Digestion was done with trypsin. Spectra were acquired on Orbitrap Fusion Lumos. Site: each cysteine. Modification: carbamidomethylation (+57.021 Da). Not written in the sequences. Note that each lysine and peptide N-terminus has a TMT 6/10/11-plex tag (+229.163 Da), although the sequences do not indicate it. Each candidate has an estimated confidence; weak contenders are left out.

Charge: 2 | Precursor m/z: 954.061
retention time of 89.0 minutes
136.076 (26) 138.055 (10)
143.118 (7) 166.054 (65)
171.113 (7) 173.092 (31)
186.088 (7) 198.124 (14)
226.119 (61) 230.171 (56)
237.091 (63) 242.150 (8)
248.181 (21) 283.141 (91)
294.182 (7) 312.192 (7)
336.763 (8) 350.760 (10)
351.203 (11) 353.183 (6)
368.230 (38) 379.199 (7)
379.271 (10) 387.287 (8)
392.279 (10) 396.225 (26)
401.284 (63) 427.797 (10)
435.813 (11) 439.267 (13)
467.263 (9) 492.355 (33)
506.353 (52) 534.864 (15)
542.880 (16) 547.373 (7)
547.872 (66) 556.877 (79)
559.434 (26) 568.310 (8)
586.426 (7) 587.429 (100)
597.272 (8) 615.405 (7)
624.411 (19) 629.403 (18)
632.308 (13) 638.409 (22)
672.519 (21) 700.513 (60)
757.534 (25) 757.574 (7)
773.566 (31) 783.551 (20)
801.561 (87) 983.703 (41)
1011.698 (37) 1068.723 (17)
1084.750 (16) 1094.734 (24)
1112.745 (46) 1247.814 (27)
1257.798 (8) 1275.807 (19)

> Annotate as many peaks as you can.
mz,ion
136.076,imm. Y
143.118,int. GL-28
166.054,y1
171.113,int. GL
173.092,y2-64
186.088,int. QG
198.124,int. PQ-28
226.119,int. PQ
230.171,tag ion
237.091,y2
242.150,int. GLA
283.141,int. PQG
294.182,int. LTP-18
312.192,int. LTP
396.225,int. PQGL
467.263,int. PQGLA
547.872,b6-18^2
556.877,b6^2
559.434,a1
568.310,y6-64
587.429,b1
629.403,b7-18^2
632.308,y6
638.409,b7^2
672.519,a2
700.513,b2
773.566,a3
783.551,b3-18
801.561,b3
983.703,a5
1011.698,b5
1084.750,a6
1094.734,b6-18
1112.745,b6
1247.814,a7
1257.798,b7-18
1275.807,b7

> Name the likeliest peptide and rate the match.
1) KLTPITYPQGLAM(ox)	almost certain

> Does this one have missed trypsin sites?
The missed-cleavage count is 1, with no cut after K1.